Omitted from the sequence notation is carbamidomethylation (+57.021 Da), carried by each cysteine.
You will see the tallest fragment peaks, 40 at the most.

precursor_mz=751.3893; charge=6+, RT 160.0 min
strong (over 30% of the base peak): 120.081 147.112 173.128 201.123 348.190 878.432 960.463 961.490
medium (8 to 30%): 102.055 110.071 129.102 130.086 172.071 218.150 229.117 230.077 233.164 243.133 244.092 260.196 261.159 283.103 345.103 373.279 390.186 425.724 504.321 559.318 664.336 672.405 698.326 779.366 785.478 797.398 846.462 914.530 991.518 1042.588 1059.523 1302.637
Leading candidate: LGEHNIDVLE[+14.0157]GNE[+14.0157]QFINAAKIITHPNFNGNTLDNDIMLIK
Conf.: 20%
Next best: LGEHNIDVLEGNE[+14.0157]QFINAAK[+14.0157]IITHPNFNGNTLDNDIMLIK, probability 5%; LGEHNIDVLE[+14.0157]GNEQFINAAK[+14.0157]IITHPNFNGNTLDNDIMLIK, probability 5%; none of these, probability 70%
Same sequence; the site is what is uncertain.
Neutral mass: 4502.292 Da
Ions assigned under the best match: [(102.055, "immonium E"), (110.071, "immonium H"), (120.081, "immonium F"), (129.102, "y(1)-H2O"), (130.086, "y(1)-NH3"), (147.112, "y(1)"), (260.196, "y(2)"), (345.103, "int DND"), (373.279, "y(3)"), (390.186, "b(7)^2"), (504.321, "y(4)"), (664.336, "b(6)"), (779.366, "b(7)"), (846.462, "y(7)"), (878.432, "b(8)"), (961.490, "y(8)"), (991.518, "b(9)")]

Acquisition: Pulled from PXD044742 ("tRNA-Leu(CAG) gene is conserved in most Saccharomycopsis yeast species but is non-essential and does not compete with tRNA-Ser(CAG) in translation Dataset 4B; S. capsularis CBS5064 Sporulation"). The sample was obtained from Saccharomycopsis capsularis. Sample conditions: strain: CBS 5064; material: cells; treatment: sporulation conditions; medium: YM agar; time: 24 days at 25 °C. Protease used: trypsin. Instrument: Q Exactive (fragmentation by HCD).